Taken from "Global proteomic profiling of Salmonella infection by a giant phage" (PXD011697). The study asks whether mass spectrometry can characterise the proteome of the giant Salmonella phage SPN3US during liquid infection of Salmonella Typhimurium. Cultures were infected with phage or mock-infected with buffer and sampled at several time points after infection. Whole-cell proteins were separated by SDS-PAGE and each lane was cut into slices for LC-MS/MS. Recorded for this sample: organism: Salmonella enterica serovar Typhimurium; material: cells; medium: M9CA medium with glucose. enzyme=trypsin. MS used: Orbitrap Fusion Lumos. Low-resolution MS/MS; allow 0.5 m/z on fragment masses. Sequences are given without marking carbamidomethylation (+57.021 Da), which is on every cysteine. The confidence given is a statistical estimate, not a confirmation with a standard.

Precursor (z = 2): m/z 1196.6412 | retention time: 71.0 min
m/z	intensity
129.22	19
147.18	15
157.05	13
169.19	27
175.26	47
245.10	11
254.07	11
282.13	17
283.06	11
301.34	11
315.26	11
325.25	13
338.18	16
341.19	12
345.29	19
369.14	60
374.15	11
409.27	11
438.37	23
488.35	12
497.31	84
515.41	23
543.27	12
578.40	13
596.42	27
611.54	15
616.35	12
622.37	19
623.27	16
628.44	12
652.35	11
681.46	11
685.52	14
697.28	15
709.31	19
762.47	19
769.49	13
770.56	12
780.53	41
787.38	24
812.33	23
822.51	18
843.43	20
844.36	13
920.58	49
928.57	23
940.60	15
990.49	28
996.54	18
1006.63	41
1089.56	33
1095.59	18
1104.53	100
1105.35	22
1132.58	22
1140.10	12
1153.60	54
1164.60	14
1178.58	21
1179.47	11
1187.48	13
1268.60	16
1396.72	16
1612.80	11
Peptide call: LAPVGDKVTDKDYFGTGLGIAVR (99%)
Mods: none
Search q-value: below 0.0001
Neutral mass: 2391.268 Da
Order not fixed by the main ion series: T9-D10, G15-T16, G19-I20, A21-V22
Peak identities:
157.05 → a2 or y1-H2O
175.26 → y1
254.07 → a3
282.13 → b3
345.29 → y3
438.37 → b5
497.31 → y5-H2O
515.41 → y5
611.54 → y6-NH3 or b12-H2O^2
628.44 → y6
681.46 → b7
685.52 → y7
762.47 → b8-H2O
769.49 → y8-NH3
780.53 → b8
843.43 → y9
844.36 → y9 13C
920.58 → y17^2
990.49 → y10
996.54 → b10
1006.63 → y19^2
1104.53 → y21^2
1140.10 → y22^2
1153.60 → y11
1268.60 → y12
1396.72 → y13
1612.80 → y15